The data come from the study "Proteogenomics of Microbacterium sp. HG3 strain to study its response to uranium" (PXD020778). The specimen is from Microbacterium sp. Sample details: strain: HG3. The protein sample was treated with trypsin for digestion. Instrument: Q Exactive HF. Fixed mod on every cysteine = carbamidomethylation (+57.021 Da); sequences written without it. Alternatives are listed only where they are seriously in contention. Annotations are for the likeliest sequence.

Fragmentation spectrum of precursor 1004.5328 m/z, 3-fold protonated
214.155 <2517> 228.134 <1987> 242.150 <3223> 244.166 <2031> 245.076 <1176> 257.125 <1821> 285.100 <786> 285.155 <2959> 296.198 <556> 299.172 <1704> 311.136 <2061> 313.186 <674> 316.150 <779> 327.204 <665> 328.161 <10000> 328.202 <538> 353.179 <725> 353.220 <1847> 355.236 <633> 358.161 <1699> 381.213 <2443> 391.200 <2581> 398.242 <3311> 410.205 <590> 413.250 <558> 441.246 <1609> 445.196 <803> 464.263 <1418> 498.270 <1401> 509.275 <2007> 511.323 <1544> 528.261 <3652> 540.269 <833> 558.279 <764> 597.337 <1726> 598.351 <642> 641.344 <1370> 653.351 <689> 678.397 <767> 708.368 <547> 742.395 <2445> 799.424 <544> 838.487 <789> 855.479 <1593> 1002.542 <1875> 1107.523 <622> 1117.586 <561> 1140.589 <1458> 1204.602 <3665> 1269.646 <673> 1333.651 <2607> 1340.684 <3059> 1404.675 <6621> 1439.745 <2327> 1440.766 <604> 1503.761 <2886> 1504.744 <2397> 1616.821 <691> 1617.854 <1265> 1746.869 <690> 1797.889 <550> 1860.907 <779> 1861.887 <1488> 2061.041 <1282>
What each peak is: 244.166 [y2+ +PK], 391.200 [y3+ +M[Oxidation]], 528.261 [y4+ +H], 641.344 [y5+ +I], 742.395 [y6+ +T], 855.479 [y7+ +L], 1002.542 [y8+ +F], 1117.586 [y9+ +D], 1204.602 [y10+ +S], 1333.651 [y11+ +E], 1404.675 [y12+ +A], 1503.761 [y13+ +V], 1616.821 [y14+ +L], 1860.907 [y16+ +DE], 2061.041 [y18+ +SL], 328.161 [b3+ +AQQ], 441.246 [b4+ +L], 498.270 [b5+ +G], 597.337 [b6+ +V], 838.487 [b8+ +QL], 327.204 [y3-CH4SO+], 464.263 [y4-CH4SO+], 678.397 [y6-CH4SO+], 1269.646 [y11-CH4SO+], 1340.684 [y12-CH4SO+], 311.136 [b3-NH3+], 708.368 [b7-NH3+], 413.250 [a4+], 214.155 [internal QL-CO], 228.134 [internal VQ], 242.150 [internal QL], 245.076 [internal DE], 257.125 [internal QQ], 285.100 [internal HM[Oxidation]], 285.155 [internal GVQ], 299.172 [internal QLG], 316.150 [internal SLD], 355.236 [internal QLL], 358.161 [internal LDE], 398.242 [internal QLGV], 445.196 [internal SLDE]
Call: AQQLGVQLLSLDELVAESDFLTIHM[Oxidation]PK
Match confidence: 99%
Molecular formula: C134H219N33O43S
Monoisotopic mass: 3010.5685 Da
Error: +2.7 ppm
Intensity explained: 76%
Neutral mass: 3010.577 Da
Residues whose order the peaks leave open: A1-Q3, Q7-L8, S10-L11, D12-E13, P26-K27